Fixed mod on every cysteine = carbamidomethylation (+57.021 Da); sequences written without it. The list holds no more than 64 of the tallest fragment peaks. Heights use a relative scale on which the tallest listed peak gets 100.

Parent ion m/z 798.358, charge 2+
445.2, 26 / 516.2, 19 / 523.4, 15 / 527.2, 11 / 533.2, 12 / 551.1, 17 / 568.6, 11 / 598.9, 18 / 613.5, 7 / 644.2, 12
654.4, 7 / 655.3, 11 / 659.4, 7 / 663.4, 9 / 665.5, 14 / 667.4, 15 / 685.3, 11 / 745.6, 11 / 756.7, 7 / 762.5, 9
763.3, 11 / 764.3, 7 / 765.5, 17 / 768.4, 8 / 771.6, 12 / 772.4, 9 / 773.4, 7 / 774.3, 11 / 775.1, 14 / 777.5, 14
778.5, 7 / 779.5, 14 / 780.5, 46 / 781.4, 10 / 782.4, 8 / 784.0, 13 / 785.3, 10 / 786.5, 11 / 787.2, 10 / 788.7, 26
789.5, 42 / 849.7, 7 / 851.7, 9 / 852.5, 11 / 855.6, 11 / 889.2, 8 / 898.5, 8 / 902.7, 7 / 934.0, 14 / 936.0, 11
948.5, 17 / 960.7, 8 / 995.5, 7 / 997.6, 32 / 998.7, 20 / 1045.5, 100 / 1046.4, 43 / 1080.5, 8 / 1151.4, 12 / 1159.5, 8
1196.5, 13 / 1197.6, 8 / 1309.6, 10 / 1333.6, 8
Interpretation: MMSSNPPSTFAPNSK
P(correct): 90%
Modified residues: none | Elemental formula: C67H106N18O23S2 | Explained intensity: 38% | Bonds covered: 7 of 14 | Species: Magallana gigas | Neutral mass: 1594.701 Da
Identified fragments:
445.2, 26 [y4] / 516.2, 19 [y5] / 523.4, 15 [y10++] / 527.2, 11 [?] / 533.2, 12 [b5-H2O] / 551.1, 17 [b5] / 568.6, 11 [?] / 598.9, 18 [?] / 613.5, 7 [?] / 644.2, 12 [?]
654.4, 7 [?] / 655.3, 11 [?] / 659.4, 7 [?] / 663.4, 9 [y6] / 665.5, 14 [?] / 667.4, 15 [y13++] / 685.3, 11 [?] / 745.6, 11 [?] / 756.7, 7 [?] / 762.5, 9 [?]
763.3, 11 [?] / 764.3, 7 [?] / 765.5, 17 [?] / 768.4, 8 [?] / 771.6, 12 [?] / 772.4, 9 [?] / 773.4, 7 [?] / 774.3, 11 [?] / 775.1, 14 [?] / 777.5, 14 [?]
778.5, 7 [?] / 779.5, 14 [?] / 780.5, 46 [?] / 781.4, 10 [?] / 782.4, 8 [?] / 784.0, 13 [?] / 785.3, 10 [?] / 786.5, 11 [?] / 787.2, 10 [?] / 788.7, 26 [?]
789.5, 42 [prec-H2O++] / 849.7, 7 [?] / 851.7, 9 [?] / 852.5, 11 [?] / 855.6, 11 [?] / 889.2, 8 [?] / 898.5, 8 [?] / 902.7, 7 [?] / 934.0, 14 [?] / 936.0, 11 [?]
948.5, 17 [y9] / 960.7, 8 [?] / 995.5, 7 [?] / 997.6, 32 [?] / 998.7, 20 [?] / 1045.5, 100 [y10] / 1046.4, 43 [y10 isotope] / 1080.5, 8 [b10] / 1151.4, 12 [b11] / 1159.5, 8 [y11]
1196.5, 13 [?] / 1197.6, 8 [?] / 1309.6, 10 [?] / 1333.6, 8 [y13]

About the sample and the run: Taxonomy: Magallana gigas. Sample conditions: material: gill mitochondria; extract: phosphoprotein-enriched mitochondrial proteins. Digestion enzyme: trypsin. Fragment masses are of low resolution, good to about 0.5 m/z.